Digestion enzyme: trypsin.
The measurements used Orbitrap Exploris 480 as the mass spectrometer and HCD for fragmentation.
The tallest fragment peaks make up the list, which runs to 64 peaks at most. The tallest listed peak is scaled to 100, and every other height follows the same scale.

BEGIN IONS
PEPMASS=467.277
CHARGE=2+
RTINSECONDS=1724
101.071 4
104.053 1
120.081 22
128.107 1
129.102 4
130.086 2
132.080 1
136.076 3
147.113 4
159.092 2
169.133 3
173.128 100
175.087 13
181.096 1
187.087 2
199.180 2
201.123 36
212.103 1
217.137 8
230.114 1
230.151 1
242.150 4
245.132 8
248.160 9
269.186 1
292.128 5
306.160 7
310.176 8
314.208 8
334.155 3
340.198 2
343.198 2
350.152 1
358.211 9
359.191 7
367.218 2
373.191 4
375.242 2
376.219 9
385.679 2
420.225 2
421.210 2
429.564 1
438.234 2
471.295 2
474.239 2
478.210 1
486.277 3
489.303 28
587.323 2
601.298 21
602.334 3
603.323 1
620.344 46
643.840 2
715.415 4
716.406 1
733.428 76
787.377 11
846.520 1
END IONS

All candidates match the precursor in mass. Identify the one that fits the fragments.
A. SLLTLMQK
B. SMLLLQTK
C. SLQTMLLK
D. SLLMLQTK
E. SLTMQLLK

Chosen: D (SLLMLQTK).

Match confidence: secure, 99%
Annotation: 173.128 [a2] | 733.428 [y6] | 620.344 [y5] | 201.123 [b2] | 489.303 [y4] | 358.211 [y3-H2O] | 248.160 [y2] | 376.219 [y3] | 217.137 [int(LM-CO)] | 314.208 [b3] | 245.132 [int(LM)] | 359.191 [y3-NH3] | 373.191 [int(MLQ)] | 129.102 [y1-H2O] | 242.150 [int(LQ)] | 147.113 [y1] | 715.415 [y6-H2O] | 101.071 [immonium Q] | 486.277 [int(LMLQ)] | 602.334 [y5-H2O] | 474.239 [int(MLQT)] | 130.086 [y1-NH3] | 343.198 [int(LQT)] | 471.295 [y4-H2O] | 367.218 [y6^2+] | 603.323 [y5-NH3] | 846.520 [y7] | 230.151 [y2-H2O] | 716.406 [y6-NH3] | 212.103 [int(QT-H2O)] | 230.114 [int(QT)] | 104.053 [immonium M]